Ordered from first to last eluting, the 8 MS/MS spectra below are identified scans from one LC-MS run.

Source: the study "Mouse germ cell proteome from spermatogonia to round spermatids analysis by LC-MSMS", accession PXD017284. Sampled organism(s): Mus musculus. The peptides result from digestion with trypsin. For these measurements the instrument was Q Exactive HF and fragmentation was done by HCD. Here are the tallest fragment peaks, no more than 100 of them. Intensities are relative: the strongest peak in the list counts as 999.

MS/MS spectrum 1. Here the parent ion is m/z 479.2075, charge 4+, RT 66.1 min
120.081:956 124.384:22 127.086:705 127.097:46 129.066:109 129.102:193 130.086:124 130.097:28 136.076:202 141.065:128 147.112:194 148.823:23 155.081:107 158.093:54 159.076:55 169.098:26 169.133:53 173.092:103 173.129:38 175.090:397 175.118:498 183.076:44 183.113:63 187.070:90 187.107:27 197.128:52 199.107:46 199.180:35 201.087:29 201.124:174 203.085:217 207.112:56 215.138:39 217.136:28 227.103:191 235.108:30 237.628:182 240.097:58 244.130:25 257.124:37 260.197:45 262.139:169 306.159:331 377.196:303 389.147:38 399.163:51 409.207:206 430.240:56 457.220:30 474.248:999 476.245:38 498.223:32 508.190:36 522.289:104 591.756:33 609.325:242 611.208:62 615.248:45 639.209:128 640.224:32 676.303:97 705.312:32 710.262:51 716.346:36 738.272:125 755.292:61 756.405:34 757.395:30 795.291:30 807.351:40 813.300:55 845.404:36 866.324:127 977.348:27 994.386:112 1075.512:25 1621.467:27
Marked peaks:
175.12	y(1)
306.16	y(2)
377.20	y(3)
474.25	y(4)
237.63	y(4) 2+
676.30	y(6)
807.35	y(7)
203.09	b(2)
389.15	b(4)
738.27	b(7)
866.32	b(8)
994.39	b(9)
158.09	y(1)-NH3
457.22	y(4)-NH3
175.09	a(2)
Best hit: AMADPEVQQIMSDPAMR + an aluminium ion in place of three protons (+23.958 Da) (site open)
Conf.: good, 90%
Protein's organism: Mus musculus

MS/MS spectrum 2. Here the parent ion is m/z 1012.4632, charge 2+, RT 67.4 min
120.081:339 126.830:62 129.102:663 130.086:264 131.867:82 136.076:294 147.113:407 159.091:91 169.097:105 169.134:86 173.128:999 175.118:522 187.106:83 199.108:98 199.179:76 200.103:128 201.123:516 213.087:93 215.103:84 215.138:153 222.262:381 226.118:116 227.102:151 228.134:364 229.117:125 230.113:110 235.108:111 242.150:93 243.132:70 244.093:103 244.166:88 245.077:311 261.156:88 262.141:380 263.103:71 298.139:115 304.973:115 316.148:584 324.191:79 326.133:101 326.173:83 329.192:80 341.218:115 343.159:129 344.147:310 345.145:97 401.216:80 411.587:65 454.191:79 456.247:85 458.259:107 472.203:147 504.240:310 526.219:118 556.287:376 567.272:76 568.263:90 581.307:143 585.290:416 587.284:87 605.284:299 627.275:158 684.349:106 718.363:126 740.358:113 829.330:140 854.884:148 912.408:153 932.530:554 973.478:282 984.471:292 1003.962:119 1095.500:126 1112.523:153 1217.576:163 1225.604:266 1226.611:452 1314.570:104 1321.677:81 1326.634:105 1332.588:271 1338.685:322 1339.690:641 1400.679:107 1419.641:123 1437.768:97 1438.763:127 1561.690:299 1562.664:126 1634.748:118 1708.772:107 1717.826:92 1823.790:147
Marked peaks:
147.11	y(1)
262.14	y(2)
504.24	y(5)
605.28	y(6)
718.36	y(7)
1332.59	y(12)
1561.69	y(14)
1708.77	y(15)
854.88	y(15) 2+
1823.79	y(16)
912.41	y(16) 2+
201.12	b(2)
316.15	b(3)
829.33	b(7)
1419.64	b(12)
1634.75	b(15)
129.10	y(1)-H2O
130.09	y(1)-NH3
587.28	y(6)-H2O
1314.57	y(12)-H2O
298.14	b(3)-H2O
173.13	a(2)
1003.96	precursor-NH3 2+
120.08	Imm-F
136.08	Imm-Y
Best hit: TVDFTQDSNYLLTGGQDK plus a sodium ion in place of a proton (+21.982 Da), site not determined
Conf.: good, 90%
Protein's organism: Mus musculus

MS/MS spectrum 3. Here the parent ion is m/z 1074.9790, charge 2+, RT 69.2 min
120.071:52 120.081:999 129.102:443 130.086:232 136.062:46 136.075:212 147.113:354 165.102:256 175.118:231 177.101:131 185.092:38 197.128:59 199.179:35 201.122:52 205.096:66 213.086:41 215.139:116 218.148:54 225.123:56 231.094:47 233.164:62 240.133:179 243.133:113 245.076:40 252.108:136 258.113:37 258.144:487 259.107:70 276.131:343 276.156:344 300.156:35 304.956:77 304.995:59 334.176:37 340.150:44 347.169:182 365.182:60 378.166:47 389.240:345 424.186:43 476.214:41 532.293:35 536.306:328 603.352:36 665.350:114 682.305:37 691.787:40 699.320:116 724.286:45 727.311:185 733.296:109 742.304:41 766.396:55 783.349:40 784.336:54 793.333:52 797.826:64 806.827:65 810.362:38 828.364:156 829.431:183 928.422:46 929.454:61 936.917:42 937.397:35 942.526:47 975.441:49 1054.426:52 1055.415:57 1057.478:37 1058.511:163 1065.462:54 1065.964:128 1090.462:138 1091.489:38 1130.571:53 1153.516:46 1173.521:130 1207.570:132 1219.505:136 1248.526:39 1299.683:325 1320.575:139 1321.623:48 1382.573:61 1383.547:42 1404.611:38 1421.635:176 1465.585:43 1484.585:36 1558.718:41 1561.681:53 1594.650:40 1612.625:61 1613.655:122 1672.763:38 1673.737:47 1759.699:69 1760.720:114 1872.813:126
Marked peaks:
147.11	y(1)
276.16	y(2)
389.24	y(3)
536.31	y(4)
665.35	y(5)
766.40	y(6)
929.45	y(7)
1058.51	y(8)
1173.52	y(9)
1320.58	y(10)
1421.64	y(11)
1558.72	y(12)
1672.76	y(13)
276.13	b(2)
347.17	b(3)
476.21	b(4)
727.31	b(6)
828.36	b(7)
975.44	b(8)
1090.46	b(9)
1219.51	b(10)
1382.57	b(11)
691.79	b(11) 2+
742.30	b(12) 2+
1612.63	b(13)
806.83	b(13) 2+
1759.70	b(14)
1872.81	b(15)
936.92	b(15) 2+
129.10	y(1)-H2O
130.09	y(1)-NH3
258.14	y(2)-H2O
1404.61	y(11)-NH3
928.42	y(15)-NH3 2+
259.11	b(2)-NH3
810.36	b(7)-H2O
1465.59	b(12)-H2O
733.30	b(12)-H2O 2+
1594.65	b(13)-H2O
797.83	b(13)-H2O 2+
699.32	a(6)
1065.46	precursor-H2O 2+
1065.96	precursor-NH3 2+
215.14	IE-CO internal
225.12	IE-H2O internal
243.13	IE internal
245.08	DE internal
252.11	NH internal
378.17	TEF internal
120.08	Imm-F
136.08	Imm-Y
Best hit: FQAENHTFDEYTEFIEK as its M+1 isotope
Conf.: firm, 99%
Modified residues: none; Protein's organism: Mus musculus

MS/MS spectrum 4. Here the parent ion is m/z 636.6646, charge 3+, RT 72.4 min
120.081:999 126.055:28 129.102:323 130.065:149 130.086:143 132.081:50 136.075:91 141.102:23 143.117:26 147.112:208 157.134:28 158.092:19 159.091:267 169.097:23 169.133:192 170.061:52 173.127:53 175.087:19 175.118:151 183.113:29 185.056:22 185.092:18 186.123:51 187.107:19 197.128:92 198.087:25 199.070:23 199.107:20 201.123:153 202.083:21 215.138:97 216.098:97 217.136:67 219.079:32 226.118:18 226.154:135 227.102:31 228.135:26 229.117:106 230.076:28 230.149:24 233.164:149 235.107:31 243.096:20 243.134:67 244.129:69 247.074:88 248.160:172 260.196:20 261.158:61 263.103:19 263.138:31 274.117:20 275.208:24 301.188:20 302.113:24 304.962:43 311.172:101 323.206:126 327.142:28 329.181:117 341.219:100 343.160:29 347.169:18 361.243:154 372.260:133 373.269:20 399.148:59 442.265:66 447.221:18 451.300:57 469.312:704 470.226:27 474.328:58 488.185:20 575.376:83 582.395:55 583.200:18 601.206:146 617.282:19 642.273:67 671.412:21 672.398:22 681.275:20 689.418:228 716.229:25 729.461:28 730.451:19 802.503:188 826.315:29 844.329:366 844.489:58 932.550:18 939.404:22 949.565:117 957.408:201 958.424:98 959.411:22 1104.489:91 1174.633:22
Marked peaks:
147.11	y(1)
248.16	y(2)
361.24	y(3)
474.33	y(4)
575.38	y(5)
689.42	y(6)
802.50	y(7)
949.57	y(8)
244.13	b(2)
470.23	b(4)
642.27	b(6)
844.33	b(8)
957.41	b(9)
1104.49	b(10)
129.10	y(1)-H2O
130.09	y(1)-NH3
230.15	y(2)-H2O
671.41	y(6)-H2O
672.40	y(6)-NH3
932.55	y(8)-NH3
226.12	b(2)-H2O
227.10	b(2)-NH3
826.32	b(8)-H2O
939.40	b(9)-H2O
311.17	LNT-H2O internal
329.18	LNT internal
399.15	DPEG internal
442.27	LNTI internal
601.21	PEGDSD internal
120.08	Imm-F
Best hit: KDPEGDSDIFLNTIITK as its M+2 isotope
Conf.: firm, 99%
Modified residues: none; Protein's organism: Mus musculus

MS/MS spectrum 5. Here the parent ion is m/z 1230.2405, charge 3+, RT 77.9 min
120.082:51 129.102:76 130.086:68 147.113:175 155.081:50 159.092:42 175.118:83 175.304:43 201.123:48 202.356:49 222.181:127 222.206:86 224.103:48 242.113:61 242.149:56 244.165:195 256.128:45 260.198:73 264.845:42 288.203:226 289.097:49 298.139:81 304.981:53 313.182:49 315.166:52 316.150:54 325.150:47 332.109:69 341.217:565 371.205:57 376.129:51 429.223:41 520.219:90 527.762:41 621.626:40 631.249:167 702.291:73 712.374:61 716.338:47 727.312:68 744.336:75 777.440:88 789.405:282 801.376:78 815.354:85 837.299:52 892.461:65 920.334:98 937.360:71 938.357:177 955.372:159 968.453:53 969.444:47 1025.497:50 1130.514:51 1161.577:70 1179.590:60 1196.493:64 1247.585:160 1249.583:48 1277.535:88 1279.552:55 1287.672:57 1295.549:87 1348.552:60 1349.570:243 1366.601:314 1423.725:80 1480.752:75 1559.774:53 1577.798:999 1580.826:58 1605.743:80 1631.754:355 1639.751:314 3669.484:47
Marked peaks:
147.11	y(1)
260.20	y(2)
777.44	y(7)
892.46	y(8)
1179.59	y(11)
1423.73	y(13)
712.37	y(13) 2+
1480.75	y(14)
1577.80	y(15)
789.41	y(15) 2+
955.37	b(8)
1196.49	b(11)
1295.55	b(12)
1366.60	b(13)
129.10	y(1)-H2O
130.09	y(1)-NH3
1161.58	y(11)-H2O
1559.77	y(15)-H2O
1605.74	y(31)-H2O 2+
837.30	b(7)-NH3
937.36	b(8)-H2O
938.36	b(8)-NH3
1277.54	b(12)-H2O
1348.55	b(13)-H2O
1349.57	b(13)-NH3
155.08	PG internal
201.12	SL internal
224.10	PGS-H2O internal
242.11	PGS internal
242.15	QL internal
256.13	TPG internal
289.10	C[Carbamidomethyl]Q internal
298.14	SLD-H2O internal
315.17	GSVA internal
316.15	SLD internal
376.13	SC[Carbamidomethyl]Q internal
631.25	PSASC[Carbamidomethyl]Q internal
120.08	Imm-F
Best hit: QSENHEETPGSVAPSASC[Carbamidomethyl]QLPGPFSSLDSSIETLK as its M+2 isotope
Conf.: good, 90%
Modified residues: carbamidomethylation on C18; Protein's organism: Mus musculus

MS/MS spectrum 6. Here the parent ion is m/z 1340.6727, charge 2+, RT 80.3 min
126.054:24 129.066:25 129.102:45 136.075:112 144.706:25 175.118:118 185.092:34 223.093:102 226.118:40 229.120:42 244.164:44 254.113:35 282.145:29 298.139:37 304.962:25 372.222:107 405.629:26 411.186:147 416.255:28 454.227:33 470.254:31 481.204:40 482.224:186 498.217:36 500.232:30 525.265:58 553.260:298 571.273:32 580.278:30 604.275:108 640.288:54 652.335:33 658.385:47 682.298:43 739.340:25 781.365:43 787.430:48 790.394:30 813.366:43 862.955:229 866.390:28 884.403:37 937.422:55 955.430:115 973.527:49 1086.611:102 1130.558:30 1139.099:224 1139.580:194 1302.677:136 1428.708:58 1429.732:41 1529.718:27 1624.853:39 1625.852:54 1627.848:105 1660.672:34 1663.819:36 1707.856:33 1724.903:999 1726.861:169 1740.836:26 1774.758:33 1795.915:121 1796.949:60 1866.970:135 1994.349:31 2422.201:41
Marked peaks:
175.12	y(1)
416.26	y(3)
658.39	y(5)
787.43	y(6)
973.53	y(8)
1086.61	y(9)
1302.68	y(11)
1627.85	y(14)
1724.90	y(15)
862.96	y(15) 2+
1795.92	y(16)
1866.97	y(17)
229.12	b(2)
500.23	b(5)
813.37	b(8)
884.40	b(9)
955.43	b(10)
1707.86	y(15)-NH3
1130.56	y(21)-NH3 2+
298.14	b(3)-H2O
482.22	b(5)-H2O
866.39	b(9)-H2O
937.42	b(10)-H2O
185.09	SP internal
282.15	SPP internal
411.19	PPSE internal
553.26	PPSEAA internal
Best hit: VESSPPSEAAPPLDTDLSVELEQLR as its M+1 isotope
Conf.: firm, 99%
Modified residues: none; Protein's organism: Mus musculus

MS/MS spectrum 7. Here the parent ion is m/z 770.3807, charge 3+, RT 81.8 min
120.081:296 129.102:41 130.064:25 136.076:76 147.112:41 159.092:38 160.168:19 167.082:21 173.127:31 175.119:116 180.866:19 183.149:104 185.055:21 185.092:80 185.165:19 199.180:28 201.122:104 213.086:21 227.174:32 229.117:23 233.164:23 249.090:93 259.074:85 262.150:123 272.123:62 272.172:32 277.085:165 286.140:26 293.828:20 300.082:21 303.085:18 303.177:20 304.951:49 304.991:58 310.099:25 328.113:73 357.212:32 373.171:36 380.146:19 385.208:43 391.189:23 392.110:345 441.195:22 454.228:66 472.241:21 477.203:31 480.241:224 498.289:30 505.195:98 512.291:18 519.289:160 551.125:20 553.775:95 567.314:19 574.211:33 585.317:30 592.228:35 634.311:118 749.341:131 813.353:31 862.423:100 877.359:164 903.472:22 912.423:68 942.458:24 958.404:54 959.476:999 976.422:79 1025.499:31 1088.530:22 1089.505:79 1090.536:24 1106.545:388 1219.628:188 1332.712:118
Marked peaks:
175.12	y(1)
262.15	y(2)
391.19	y(3)
519.29	y(4)
634.31	y(5)
749.34	y(6)
862.42	y(7)
959.48	y(8)
480.24	y(8) 2+
1106.55	y(9)
553.78	y(9) 2+
1219.63	y(10)
1332.71	y(11)
277.09	b(2)
392.11	b(3)
505.20	b(4)
592.23	b(5)
877.36	b(8)
976.42	b(9)
1089.51	b(10)
942.46	y(8)-NH3
1088.53	y(9)-H2O
213.09	b(2)-CH4SO
259.07	b(2)-H2O
328.11	b(3)-CH4SO
441.20	b(4)-CH4SO
574.21	b(5)-H2O
912.42	b(9)-CH4SO
249.09	a(2)
477.20	a(4)
173.13	LS-CO internal
199.18	LL-CO internal
201.12	LS internal
227.17	LL internal
229.12	DL internal
272.12	GDV internal
286.14	LGD internal
373.17	DKE internal
385.21	LGDV internal
472.24	IDDK internal
120.08	Imm-F
Best hit: M[Oxidation]EDLSLGDVLLFPIDDKESR as its M+1 isotope
Conf.: firm, 99%
Modified residues: oxidation on M1; Protein's organism: Mus musculus

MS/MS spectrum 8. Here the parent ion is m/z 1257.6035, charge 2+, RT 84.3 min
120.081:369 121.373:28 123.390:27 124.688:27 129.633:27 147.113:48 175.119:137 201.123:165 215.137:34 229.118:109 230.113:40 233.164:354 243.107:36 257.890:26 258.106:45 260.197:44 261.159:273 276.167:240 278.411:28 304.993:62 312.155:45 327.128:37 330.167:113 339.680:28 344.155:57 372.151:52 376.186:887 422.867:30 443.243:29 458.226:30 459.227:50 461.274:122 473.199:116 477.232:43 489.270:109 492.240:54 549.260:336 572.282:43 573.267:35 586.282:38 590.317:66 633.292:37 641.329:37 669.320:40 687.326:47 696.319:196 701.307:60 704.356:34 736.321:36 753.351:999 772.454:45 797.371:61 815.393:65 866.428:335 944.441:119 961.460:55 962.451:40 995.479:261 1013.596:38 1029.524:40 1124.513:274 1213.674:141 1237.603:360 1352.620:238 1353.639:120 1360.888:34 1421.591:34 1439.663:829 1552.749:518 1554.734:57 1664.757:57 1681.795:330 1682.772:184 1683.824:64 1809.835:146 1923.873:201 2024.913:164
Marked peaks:
175.12	y(1)
276.17	y(2)
492.24	y(4)
549.26	y(5)
696.32	y(6)
753.35	y(7)
866.43	y(8)
995.48	y(9)
1124.51	y(10)
1237.60	y(11)
1352.62	y(12)
1439.66	y(13)
1552.75	y(14)
1681.80	y(15)
1809.84	y(16)
1923.87	y(17)
962.45	y(17) 2+
2024.91	y(18)
261.16	b(2)
376.19	b(3)
489.27	b(4)
590.32	b(5)
704.36	b(6)
961.46	b(8)
736.32	y(7)-NH3
1664.76	y(15)-NH3
687.33	b(6)-NH3
815.39	b(7)-NH3
944.44	b(8)-NH3
233.16	a(2)
461.27	a(4)
201.12	IS internal
215.14	IT internal
229.12	ID internal
230.11	QE-CO internal
243.11	NQ internal
258.11	QE internal
312.16	DIT-H2O internal
330.17	DIT internal
344.16	TNQ internal
372.15	NQE internal
458.23	QEIS internal
473.20	TNQE internal
120.08	Imm-F
Best hit: FIDITNQEISDLEEIGFGSETR as its M+1 isotope
Conf.: firm, 99%
Modified residues: none; Protein's organism: Mus musculus